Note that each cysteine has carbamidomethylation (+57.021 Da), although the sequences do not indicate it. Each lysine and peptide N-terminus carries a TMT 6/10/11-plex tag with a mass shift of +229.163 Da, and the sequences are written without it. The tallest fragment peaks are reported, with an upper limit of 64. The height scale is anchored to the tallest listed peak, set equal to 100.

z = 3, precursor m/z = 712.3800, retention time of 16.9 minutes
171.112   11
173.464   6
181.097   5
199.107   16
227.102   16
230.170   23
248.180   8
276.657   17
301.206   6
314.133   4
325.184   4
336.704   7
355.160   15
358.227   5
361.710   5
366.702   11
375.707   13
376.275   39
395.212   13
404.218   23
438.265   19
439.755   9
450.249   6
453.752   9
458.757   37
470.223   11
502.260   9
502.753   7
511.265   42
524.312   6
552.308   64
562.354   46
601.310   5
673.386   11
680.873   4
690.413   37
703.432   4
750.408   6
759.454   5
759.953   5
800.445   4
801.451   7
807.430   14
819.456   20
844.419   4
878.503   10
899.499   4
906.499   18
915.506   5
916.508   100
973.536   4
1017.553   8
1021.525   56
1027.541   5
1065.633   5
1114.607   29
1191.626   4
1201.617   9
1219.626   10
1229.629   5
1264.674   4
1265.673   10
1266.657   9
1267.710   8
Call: AHNPTGVDPTPEQWK
Assignment confidence: very strong
Precursor error: -1.5 ppm
Protein match: Aspartate aminotransferase (CTHT_0000600, G0RYU4)
Location: 204-218
Observed mass: 2134.118 Da
Cleavage: one end was not made by the enzyme
Residues whose order the peaks leave open: none
Annotated peaks: y5 (916.508) | b3 (552.308) | b8 (1021.525) | y2 (562.354) | b8(2+) (511.265) | y1 (376.275) | y3 (690.413) | y5(2+) (458.757) | y7 (1114.607) | tag ion (230.170) | b6(2+) (404.218) | y4 (819.456) | b2 (438.265) | b7 (906.499) | b3(2+) (276.657) | int(PE) (227.102) | int(PT) (199.107) | int(PEQ) (355.160) | b6 (807.430) | b5(2+) (375.707) | b6-18(2+) (395.212) | int(PTGVD) (470.223) | b5-18(2+) (366.702) | int(PT-28) (171.112) | y3-17 (673.386) | a7 (878.503) | b10 (1219.626) | b7(2+) (453.752) | b10-18 (1201.617) | b8-18(2+) (502.260) | y6 (1017.553) | b8-17(2+) (502.753) | y4-18 (801.451) | b5 (750.408) | a3 (524.312) | b1 (301.206) | y8 (1229.629) | b10-18(2+) (601.310) | int(PT-18) (181.097) | a10 (1191.626) | b4(2+) (325.184) | int(DPT) (314.133)

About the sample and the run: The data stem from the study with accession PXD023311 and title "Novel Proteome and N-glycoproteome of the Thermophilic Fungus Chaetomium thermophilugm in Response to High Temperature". The sample comes from Thermochaetoides thermophila. The sample: strain: CGMCC 3.17990; material: mycelium; medium: CCM medium; time: 3 days growth; temperature: 30, 50 and 55 °C mixed in one TMT set; fraction: 16. The enzyme used for digestion was trypsin. How were the spectra acquired? On Q Exactive Plus, using HCD.